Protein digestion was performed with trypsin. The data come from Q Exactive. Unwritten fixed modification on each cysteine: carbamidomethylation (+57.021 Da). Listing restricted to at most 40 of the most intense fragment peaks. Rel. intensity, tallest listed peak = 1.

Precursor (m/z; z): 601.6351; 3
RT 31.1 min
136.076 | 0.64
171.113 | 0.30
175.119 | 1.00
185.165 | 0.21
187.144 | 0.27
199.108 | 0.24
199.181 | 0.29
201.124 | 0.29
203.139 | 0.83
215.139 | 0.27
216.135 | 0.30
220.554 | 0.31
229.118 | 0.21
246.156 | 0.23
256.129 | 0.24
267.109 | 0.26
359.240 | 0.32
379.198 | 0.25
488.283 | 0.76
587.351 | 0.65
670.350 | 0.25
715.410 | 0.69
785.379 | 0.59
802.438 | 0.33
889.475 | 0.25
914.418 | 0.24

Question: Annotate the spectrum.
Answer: y1+ +R at 175.119, y2+ +A at 246.156, y3+ +L at 359.240, y4+ +E at 488.283, y5+ +V at 587.351, y7+ +GA at 715.410, y8+ +S at 802.438, y9+ +S at 889.475, b6+ at 670.350, b7+ +D at 785.379, b8+ +E at 914.418, a2+ at 199.181, AV internal at 171.113, VE-CO internal at 201.124, VE internal at 229.118

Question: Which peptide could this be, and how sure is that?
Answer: {"LLRDGDDESSGAVELAR": "99%"}